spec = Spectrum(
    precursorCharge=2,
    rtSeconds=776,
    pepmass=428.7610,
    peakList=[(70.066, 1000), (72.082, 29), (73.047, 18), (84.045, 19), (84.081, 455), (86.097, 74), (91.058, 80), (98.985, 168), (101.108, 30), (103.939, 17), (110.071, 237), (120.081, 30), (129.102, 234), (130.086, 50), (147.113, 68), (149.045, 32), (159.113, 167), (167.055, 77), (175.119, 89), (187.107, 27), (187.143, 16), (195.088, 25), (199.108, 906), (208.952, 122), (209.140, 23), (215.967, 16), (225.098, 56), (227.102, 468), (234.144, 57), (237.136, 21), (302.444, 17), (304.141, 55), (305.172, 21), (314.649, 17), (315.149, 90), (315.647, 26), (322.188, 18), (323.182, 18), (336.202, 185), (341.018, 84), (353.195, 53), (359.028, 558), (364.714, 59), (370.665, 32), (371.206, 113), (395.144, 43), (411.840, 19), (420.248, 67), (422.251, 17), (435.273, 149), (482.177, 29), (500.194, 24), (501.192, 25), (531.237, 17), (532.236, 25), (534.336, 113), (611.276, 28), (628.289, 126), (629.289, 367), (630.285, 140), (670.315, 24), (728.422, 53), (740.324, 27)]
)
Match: KGHVLFR
Confidence in the match: highly likely, 90%
Mods: none | Elemental formula: C40H65N13O8 | Monoisotopic mass: 855.5079 Da | Share of listed intensity explained: 23% | Bonds covered: 6 of 6 | Protein match: Inter-alpha-trypsin inhibitor heavy chain H1 (ITIH1, P19827) | Protein's organism: Homo sapiens | Measured neutral mass: 855.507 Da | Stretches of unproven order: none
Annotation: 72.08 (Imm-V) | 84.08 (Imm-K-NH3) | 86.10 (Imm-L/I) | 101.11 (a1) | 110.07 (Imm-H) | 120.08 (Imm-F) | 175.12 (y1) | 305.17 (b3-H2O) | 322.19 (y2) | 323.18 (b3) | 336.20 (y5(2+)) | 364.71 (y6(2+)) | 420.25 (prec-NH3(2+)) | 422.25 (b4) | 435.27 (y3) | 534.34 (y4) | 728.42 (y6)

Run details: The sample was sourced from Homo sapiens. Sample details: material: depleted plasma; treatment: adalimumab; clinical group: axial spondyloarthritis, non-responder. Digestion enzyme: trypsin. Recorded on Q Exactive HF.